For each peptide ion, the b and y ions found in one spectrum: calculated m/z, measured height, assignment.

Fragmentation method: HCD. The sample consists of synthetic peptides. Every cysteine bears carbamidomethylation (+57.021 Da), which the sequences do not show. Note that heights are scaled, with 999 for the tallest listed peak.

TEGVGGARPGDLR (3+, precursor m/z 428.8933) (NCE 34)
175.119 122 y1
231.098 180 b2
288.119 98 b3
288.203 999 y2
392.725 9 y7^2
421.236 27 y8^2
449.746 225 y9^2
499.281 68 y10^2
527.791 570 y11^2
557.304 105 y5
592.313 131 y12^2
882.443 18 b10

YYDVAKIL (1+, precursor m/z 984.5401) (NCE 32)
245.186 23 y2
327.134 189 b2
373.281 130 y3
442.161 999 b3
444.318 57 y4
541.229 146 b4
543.386 9 y5
612.266 113 b5
740.361 34 b6
853.445 198 b7

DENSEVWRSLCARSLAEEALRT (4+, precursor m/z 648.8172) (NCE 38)
120.066 72 y1
245.077 381 b2
276.167 52 y2
359.120 53 b3
389.251 57 y3
446.152 19 b4
460.288 164 y4
573.317 13 y10^2
578.309 129 y15^3
589.330 137 y5
608.836 34 y11^2
640.335 355 y16^3
673.358 393 y17^3
688.851 141 y12^2
716.372 229 y18^3
718.373 89 y6
745.383 576 y19^3
745.393 576 y13^2
783.397 999 y20^3
788.909 197 y14^2
789.410 236 y7
826.412 27 y21^3
902.494 52 y8
989.526 73 y9

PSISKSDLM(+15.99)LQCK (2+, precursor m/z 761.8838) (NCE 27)
147.113 134 y1
185.092 348 b2
298.176 353 b3
307.143 771 y2
385.208 342 b4
435.202 155 y3
513.303 262 b5
548.286 153 y4
669.841 482 y11^2
695.321 148 y5
713.357 576 y12^2
715.362 271 b7
808.406 208 y6
828.446 173 b8
923.432 195 y7
1010.465 999 y8
1088.566 239 b10
1138.559 224 y9
1216.624 275 b11
1225.592 670 y10

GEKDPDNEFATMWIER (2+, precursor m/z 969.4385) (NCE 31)
175.119 116 y1
304.162 86 y2
315.166 100 b3
417.246 111 y3
430.193 865 b4
603.325 185 y4
642.273 83 b6
734.365 139 y5
754.846 149 y12^2
756.316 24 b7
812.359 29 y13^2
835.413 205 y6
876.406 383 y14^2
885.358 63 b8
906.450 272 y7
940.928 26 y15^2
1032.427 24 b9
1053.519 314 y8
1103.464 23 b10
1182.561 151 y9
1204.512 18 b11
1296.604 181 y10
1411.631 89 y11
1508.684 999 y12
1623.711 227 y13

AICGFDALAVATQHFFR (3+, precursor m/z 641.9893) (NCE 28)
175.119 46 y1
185.128 311 b2
303.661 9 y4^2
322.187 72 y2
345.159 152 b3
402.181 22 b4
418.214 37 y6^2
453.733 76 y7^2
469.256 101 y3
503.267 77 y8^2
538.785 158 y9^2
549.249 7 b5
595.327 161 y10^2
606.315 146 y4
630.846 140 y11^2
664.276 82 b6
688.359 301 y12^2
734.373 90 y5
735.313 132 b7
761.894 201 y13^2
790.404 536 y14^2
835.421 251 y6
848.397 10 b8
870.420 999 y15^2
906.458 519 y7
919.434 11 b9
1005.526 285 y8
1076.564 337 y9
1189.648 107 y10
1260.685 49 y11
1375.712 29 y12

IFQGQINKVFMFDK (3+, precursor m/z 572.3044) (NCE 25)
147.113 112 y1
261.160 211 b2
262.140 40 y2
389.218 39 b3
409.208 34 y3
457.744 10 y7^2
514.765 14 y8^2
540.249 50 y4
571.307 36 y9^2
574.298 12 b5
635.337 31 y10^2
663.847 446 y11^2
687.317 92 y5
687.382 29 b6
727.877 999 y12^2
784.900 17 b13^2
786.385 40 y6
801.411 796 y13^2
801.425 796 b7
914.480 13 y7
1028.523 23 y8
1141.607 18 y9
1326.688 14 y11

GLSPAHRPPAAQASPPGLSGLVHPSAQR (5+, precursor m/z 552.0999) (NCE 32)
171.113 131 b2
175.119 124 y1
258.145 152 b3
279.653 128 y5^2
303.175 20 y8^3
303.178 20 y2
322.182 16 y9^3
348.183 178 y6^2
355.198 50 b4
374.215 34 y3
395.216 62 b12^3
397.717 25 y7^2
408.727 24 b8^2
440.246 175 y13^3
447.906 39 b14^3
454.259 36 y8^2
461.247 91 y4
472.597 942 y14^3
482.770 121 y9^2
492.772 83 b10^2
526.286 368 y10^2
528.291 188 b11^2
558.299 999 y5
563.294 67 b6
582.828 111 y11^2
592.320 629 b12^2
611.339 330 y12^2
615.331 31 y19^3
627.839 734 b13^2
659.865 989 y13^2
671.355 980 b14^2
695.358 393 y6
708.391 342 y14^2
719.395 111 b7
794.427 157 y7
796.918 100 b17^2
964.532 52 y9
1051.564 67 y10
1341.702 31 b14

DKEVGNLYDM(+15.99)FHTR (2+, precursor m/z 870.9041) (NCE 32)
175.119 210 y1
244.129 583 b2
276.167 315 y2
373.172 999 b3
413.226 320 y3
472.240 391 b4
529.262 126 b5
549.755 26 y8^2
560.294 220 y4
635.288 49 y10^2
684.822 75 y11^2
707.329 373 y5
749.343 49 y12^2
756.389 140 b7
813.391 164 y13^2
822.356 315 y6
919.452 54 b8
985.420 589 y7
1034.479 425 b9
1098.504 264 y8
1212.547 185 y9
1269.568 859 y10
1368.636 395 y11
1497.679 173 y12

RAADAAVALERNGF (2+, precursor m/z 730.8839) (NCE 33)
166.086 41 y1
223.108 46 y2
228.146 16 b2
299.183 20 b3
328.180 31 b7^2
337.151 25 y3
363.698 52 b8^2
414.210 999 b4
420.240 29 b9^2
453.246 26 y8^2
485.247 37 b5
493.252 172 y4
556.284 59 b6
562.812 276 b11^2
619.834 72 b12^2
622.294 30 y5
648.344 80 b13^2
655.352 159 b7
726.389 196 b8
735.378 42 y6
806.416 80 y7
839.473 119 b9
905.484 34 y8
968.516 192 b10
976.521 71 y9
1047.558 784 y10
1162.585 41 y11
1233.622 41 y12
1304.659 91 y13

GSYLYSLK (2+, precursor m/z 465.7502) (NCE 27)
145.061 239 b2
147.113 121 y1
255.650 3 y4^2
260.197 92 y2
308.124 163 b3
312.192 12 y5^2
347.229 243 y3
393.723 210 y6^2
421.208 33 b4
437.239 24 y7^2
510.292 999 y4
584.271 3 b5
623.376 959 y5
786.440 601 y6
873.472 3 y7

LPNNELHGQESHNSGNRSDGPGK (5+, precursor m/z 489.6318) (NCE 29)
147.113 430 y1
204.134 235 y2
358.208 879 y4
409.194 316 y12^3
438.204 436 y13^3
444.220 315 y9^2
487.736 435 y10^2
542.912 531 y16^3
544.758 999 y11^2
560.267 377 y6
568.273 312 b5
588.598 674 y17^3
613.287 311 y12^2
626.293 402 y18^3
656.803 278 y13^2
669.307 264 y19^3
707.322 473 y20^3
721.324 251 y14^2
745.336 764 y21^3
813.864 701 y16^2
882.394 346 y17^2

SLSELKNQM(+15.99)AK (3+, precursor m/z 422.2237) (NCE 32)
147.113 380 y1
201.123 605 b2
218.150 280 y2
288.155 37 b3
365.185 203 y3
368.195 382 y6^2
424.737 619 y7^2
489.258 78 y8^2
493.244 152 y4
524.261 126 b9^2
532.774 999 y9^2
589.316 76 y10^2
607.287 857 y5
735.382 459 y6
848.466 229 y7
977.508 9 y8